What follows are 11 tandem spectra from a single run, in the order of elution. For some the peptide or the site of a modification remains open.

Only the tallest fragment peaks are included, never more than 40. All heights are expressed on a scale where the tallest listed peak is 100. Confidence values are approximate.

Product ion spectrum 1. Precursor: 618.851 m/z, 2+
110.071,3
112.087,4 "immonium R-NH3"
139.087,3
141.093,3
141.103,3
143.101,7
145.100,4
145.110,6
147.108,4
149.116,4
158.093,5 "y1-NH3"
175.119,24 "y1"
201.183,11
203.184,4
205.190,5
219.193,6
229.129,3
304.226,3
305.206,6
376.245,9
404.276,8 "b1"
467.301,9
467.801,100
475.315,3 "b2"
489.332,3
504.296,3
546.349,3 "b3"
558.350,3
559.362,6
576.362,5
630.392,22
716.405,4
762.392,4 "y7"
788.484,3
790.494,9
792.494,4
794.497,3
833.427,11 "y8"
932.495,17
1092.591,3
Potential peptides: {"(+304.21)-VAAMSVAQR": 0.50, "another sequence or form": 0.50}

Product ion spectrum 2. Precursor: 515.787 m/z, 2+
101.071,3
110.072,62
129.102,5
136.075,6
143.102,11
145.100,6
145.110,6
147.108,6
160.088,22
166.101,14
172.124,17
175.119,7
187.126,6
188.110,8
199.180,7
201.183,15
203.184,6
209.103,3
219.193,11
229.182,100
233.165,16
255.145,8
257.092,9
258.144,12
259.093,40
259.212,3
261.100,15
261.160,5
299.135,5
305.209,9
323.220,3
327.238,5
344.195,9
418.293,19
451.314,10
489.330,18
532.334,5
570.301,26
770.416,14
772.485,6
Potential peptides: unknown

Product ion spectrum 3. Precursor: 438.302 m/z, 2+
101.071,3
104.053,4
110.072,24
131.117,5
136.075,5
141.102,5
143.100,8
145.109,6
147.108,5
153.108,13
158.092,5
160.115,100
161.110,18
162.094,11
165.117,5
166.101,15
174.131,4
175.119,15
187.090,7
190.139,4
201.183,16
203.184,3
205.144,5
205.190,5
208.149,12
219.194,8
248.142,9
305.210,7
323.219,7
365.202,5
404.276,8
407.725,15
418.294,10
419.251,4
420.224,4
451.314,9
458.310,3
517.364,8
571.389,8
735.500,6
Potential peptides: unidentified

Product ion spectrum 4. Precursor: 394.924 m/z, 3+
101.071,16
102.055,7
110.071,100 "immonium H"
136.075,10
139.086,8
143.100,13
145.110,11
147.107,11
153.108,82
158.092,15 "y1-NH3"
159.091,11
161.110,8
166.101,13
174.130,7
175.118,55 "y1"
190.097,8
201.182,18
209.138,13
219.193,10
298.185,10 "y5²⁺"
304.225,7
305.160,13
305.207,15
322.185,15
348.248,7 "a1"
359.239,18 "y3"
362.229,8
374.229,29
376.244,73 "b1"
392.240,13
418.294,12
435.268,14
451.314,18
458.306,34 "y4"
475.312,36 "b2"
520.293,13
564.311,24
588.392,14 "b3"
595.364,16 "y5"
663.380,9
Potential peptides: {"(+304.21)-AVLHVALR": 0.90}
Monoisotopic mass: 1181.7551 Da; Explained intensity: 47%; Cleavages seen: 6 of 7; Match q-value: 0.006

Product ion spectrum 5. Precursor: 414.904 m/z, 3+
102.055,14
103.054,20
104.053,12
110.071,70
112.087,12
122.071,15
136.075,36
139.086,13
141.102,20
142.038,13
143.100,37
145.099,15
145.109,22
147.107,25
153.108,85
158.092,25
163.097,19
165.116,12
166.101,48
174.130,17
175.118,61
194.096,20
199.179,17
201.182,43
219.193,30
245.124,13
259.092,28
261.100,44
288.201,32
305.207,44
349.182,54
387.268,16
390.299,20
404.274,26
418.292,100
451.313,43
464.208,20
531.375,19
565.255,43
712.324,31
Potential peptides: unassigned

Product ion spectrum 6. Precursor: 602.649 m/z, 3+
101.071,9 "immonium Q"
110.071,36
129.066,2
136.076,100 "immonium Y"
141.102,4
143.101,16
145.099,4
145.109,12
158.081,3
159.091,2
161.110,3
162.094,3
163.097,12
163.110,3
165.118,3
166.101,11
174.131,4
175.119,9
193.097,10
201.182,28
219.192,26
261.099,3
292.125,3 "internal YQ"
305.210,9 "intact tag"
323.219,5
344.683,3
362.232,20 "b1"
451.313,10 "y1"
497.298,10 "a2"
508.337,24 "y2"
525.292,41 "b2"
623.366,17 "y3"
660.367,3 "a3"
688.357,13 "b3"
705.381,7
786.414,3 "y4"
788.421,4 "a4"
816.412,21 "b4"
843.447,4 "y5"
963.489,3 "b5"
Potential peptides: {"(+304.21)-GYYQFGYDGK(+304.21)": 0.99}
Monoisotopic mass: 1804.9246 Da; Explained intensity: 58%; Cleavages seen: 9 of 9; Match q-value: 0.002; Organism: Ctenopharyngodon idella

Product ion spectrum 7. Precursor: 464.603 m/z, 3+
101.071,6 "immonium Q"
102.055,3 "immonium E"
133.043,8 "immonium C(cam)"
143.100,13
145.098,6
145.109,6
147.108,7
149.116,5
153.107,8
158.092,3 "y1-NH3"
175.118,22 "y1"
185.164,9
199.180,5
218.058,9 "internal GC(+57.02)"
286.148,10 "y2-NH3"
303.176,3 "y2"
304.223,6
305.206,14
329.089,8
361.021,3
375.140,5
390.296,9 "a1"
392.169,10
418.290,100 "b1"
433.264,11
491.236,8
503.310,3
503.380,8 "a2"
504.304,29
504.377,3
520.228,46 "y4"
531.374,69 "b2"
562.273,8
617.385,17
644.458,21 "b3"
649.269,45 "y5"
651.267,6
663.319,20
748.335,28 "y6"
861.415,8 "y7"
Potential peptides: {"(+304.21)-LIIVEGC(+57.02)QR": 0.95}
Monoisotopic mass: 1390.7909 Da; Explained intensity: 66%; Cleavages seen: 7 of 8; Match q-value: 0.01

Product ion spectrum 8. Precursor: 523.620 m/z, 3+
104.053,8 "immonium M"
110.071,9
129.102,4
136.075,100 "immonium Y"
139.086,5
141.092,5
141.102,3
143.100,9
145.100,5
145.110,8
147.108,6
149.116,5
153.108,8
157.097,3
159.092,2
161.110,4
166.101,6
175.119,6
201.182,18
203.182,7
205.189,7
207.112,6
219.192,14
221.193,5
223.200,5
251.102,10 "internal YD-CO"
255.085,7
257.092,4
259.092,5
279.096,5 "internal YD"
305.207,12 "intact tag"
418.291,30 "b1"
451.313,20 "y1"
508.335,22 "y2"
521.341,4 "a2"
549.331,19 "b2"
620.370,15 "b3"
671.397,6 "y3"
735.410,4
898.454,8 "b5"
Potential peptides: {"(+304.21)-LMAYDYGK(+304.21)": 0.80, "another sequence or form": 0.20}

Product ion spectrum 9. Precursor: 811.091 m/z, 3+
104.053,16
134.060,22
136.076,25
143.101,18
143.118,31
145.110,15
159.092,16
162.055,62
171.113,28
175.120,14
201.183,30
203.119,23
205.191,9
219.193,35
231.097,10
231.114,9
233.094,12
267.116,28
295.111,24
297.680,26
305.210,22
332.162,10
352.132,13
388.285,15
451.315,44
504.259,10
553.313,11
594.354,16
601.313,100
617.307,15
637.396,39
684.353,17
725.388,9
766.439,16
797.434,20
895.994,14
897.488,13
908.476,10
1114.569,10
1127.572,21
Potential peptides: no confident match

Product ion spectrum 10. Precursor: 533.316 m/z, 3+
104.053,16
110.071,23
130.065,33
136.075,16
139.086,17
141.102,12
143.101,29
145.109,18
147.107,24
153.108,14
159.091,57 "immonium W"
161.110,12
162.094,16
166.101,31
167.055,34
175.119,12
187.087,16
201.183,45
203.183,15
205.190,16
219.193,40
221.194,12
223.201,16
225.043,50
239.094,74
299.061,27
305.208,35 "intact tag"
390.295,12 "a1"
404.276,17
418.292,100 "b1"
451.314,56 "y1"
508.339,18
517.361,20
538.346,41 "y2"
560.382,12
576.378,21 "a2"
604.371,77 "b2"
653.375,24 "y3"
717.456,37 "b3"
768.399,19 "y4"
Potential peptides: {"(+304.21)-LWLLDDSK(+304.21)": 0.98}
Monoisotopic mass: 1596.9337 Da; Explained intensity: 41%; Cleavages seen: 7 of 7; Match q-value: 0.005

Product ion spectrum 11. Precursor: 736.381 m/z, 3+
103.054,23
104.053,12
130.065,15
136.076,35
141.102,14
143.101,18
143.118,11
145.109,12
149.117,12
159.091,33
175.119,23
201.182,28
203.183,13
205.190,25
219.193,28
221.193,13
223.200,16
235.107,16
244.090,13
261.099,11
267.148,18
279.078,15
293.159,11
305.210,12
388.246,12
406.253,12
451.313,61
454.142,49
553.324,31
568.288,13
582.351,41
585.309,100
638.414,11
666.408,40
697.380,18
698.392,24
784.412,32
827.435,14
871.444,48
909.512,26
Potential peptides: no peptide assigned

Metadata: enzyme=trypsin. Measurements were performed with Q Exactive as the instrument.